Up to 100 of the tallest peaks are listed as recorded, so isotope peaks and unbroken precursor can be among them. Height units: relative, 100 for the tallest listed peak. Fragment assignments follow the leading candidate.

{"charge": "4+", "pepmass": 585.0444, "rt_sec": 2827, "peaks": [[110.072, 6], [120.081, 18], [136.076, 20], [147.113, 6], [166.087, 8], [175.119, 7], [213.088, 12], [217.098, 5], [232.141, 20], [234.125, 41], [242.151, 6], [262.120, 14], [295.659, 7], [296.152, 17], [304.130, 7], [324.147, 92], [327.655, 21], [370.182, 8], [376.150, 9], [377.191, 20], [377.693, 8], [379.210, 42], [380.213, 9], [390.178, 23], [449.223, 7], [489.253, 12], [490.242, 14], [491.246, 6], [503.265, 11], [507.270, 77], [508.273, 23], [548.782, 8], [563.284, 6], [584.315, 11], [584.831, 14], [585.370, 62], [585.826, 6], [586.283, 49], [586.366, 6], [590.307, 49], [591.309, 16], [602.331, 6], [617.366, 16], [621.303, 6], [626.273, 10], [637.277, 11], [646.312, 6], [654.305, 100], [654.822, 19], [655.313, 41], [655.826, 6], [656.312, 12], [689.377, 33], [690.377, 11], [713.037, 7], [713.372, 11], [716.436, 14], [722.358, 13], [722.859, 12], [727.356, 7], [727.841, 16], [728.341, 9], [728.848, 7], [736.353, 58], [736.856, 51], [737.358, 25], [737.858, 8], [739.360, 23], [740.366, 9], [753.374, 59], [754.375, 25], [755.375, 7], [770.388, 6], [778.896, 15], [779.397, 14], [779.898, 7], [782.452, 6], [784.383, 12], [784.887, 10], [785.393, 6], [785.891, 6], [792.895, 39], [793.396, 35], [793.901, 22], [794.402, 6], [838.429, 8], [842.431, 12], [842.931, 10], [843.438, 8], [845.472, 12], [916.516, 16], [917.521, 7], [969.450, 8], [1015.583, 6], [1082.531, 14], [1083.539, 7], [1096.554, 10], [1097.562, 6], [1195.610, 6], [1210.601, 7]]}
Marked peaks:
110.072 imm(H)
120.081 imm(F)
136.076 imm(Y)
175.119 y1
213.088 int. DP
232.141 y2
234.125 a2
242.151 int. QI
262.120 b2
295.659 y5-CH4SO 2+
327.655 y5 2+
376.150 int. PDY
377.191 y6 2+
377.693 y6 2+ M+1
379.210 y3
380.213 y3 M+1
390.178 b3
490.242 y4-NH3
491.246 y4-NH3 M+1
503.265 b4
507.270 y4
508.273 y4 M+1
548.782 b9 2+
590.307 y5-CH4SO
591.309 y5-CH4SO M+1
602.331 b5
621.303 y10 2+
637.277 y5-NH3
646.312 b11-NH3 2+
654.305 y5
654.822 b11 2+
655.313 y5 M+1
656.312 y5 M+2
689.377 y6-CH4SO
690.377 y6-CH4SO M+1
722.358 b6-NH3
727.356 b12-H2O 2+
727.841 b12-NH3 2+
728.341 b12-NH3 2+ M+1
728.848 b12-NH3 2+ M+2
736.353 b12 2+
736.856 b12 2+ M+1
737.358 b12 2+ M+2
737.858 b12 2+ M+3
753.374 y6
754.375 y6 M+1
755.375 y6 M+2
784.383 b13-NH3 2+
784.887 b13-NH3 2+ M+1
785.393 b13-NH3 2+ M+2
785.891 b13-NH3 2+ M+3
792.895 b13 2+
793.396 b13 2+ M+1
793.901 b13 2+ M+2
794.402 b13 2+ M+3
842.431 b14 2+
842.931 b14 2+ M+1
843.438 b14 2+ M+2
1096.554 b9
1097.562 b9 M+1
Shortlist: {"NFQIVHKNDPDYIVM[+15.9949]QFGR": "high"}
Mass error: +4.8 ppm
Bond coverage: 13 of 18
Protein's organism: Homo sapiens
Precursor neutral mass: 2336.148 Da

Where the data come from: Material from Homo sapiens was analysed. Digested with trypsin. The experiment used HCD for fragmentation.